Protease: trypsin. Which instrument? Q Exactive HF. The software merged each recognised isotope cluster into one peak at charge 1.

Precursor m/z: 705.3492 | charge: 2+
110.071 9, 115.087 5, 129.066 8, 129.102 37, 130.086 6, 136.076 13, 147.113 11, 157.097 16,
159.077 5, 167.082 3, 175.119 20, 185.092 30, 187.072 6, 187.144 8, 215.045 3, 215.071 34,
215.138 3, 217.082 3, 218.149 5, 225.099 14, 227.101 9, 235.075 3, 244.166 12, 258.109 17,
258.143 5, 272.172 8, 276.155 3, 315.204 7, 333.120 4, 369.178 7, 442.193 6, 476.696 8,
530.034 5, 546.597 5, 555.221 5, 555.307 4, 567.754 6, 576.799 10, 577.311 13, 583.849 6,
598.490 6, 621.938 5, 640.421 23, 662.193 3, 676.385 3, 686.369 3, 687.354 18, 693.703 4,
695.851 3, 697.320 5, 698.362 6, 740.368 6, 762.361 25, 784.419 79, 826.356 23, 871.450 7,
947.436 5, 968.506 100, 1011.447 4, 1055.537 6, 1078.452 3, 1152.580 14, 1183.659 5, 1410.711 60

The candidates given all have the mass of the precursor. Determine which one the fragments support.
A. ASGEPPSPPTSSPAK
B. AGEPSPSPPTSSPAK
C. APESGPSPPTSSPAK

The peptide is AGEPSPSPPTSSPAK (B).

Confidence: very high
Fragment assignments:
b2+	129.066
y1-H2O+	129.102
y1-NH3+	130.086
y1+	147.113
y2+	218.149
b3+	258.109
y3+	315.204
PSPS internal	369.178
b5+	442.193
y12++	576.799
y8+	784.419
y9+	871.450
y10+	968.506
y11+	1055.537
y12+	1152.580